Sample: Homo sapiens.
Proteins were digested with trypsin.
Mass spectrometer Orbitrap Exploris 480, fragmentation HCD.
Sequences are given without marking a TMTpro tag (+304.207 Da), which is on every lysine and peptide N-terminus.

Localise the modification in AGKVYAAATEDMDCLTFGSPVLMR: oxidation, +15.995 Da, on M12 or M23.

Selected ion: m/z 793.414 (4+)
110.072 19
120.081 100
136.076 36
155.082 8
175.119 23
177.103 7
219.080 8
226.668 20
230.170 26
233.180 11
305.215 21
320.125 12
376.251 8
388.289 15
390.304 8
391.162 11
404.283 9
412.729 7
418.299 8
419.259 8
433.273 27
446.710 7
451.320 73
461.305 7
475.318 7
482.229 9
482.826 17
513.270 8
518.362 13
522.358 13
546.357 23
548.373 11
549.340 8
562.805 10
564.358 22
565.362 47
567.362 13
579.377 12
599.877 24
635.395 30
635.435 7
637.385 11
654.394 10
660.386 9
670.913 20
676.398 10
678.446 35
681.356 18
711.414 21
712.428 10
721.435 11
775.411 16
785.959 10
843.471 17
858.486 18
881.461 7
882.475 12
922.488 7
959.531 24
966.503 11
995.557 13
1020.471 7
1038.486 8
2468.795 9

A fit to y7 at 775.411, y8 at 922.488 and b13++ at 966.503 is obtained with M23 and not with M12. The site of modification is M23; the peptide is AGKVYAAATEDMDCLTFGSPVLM(ox)R.

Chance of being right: 0.99
Peak assignments:
* 120.081 = imm F
* 136.076 = imm Y
* 175.119 = y1
* 305.215 = intact tag
* 376.251 = b1
* 433.273 = b2
* 482.826 = b4++
* 564.358 = b5++
* 567.362 = y5-CH4SO
* 599.877 = b6++
* 635.395 = b7++
* 654.394 = y6-CH4SO
* 670.913 = b8++
* 711.414 = y7-CH4SO
* 712.428 = b9-H2O++
* 721.435 = b9++
* 775.411 = y7
* 785.959 = b10++
* 843.471 = b11++
* 858.486 = y8-CH4SO
* 922.488 = y8
* 959.531 = y9-CH4SO
* 966.503 = b13++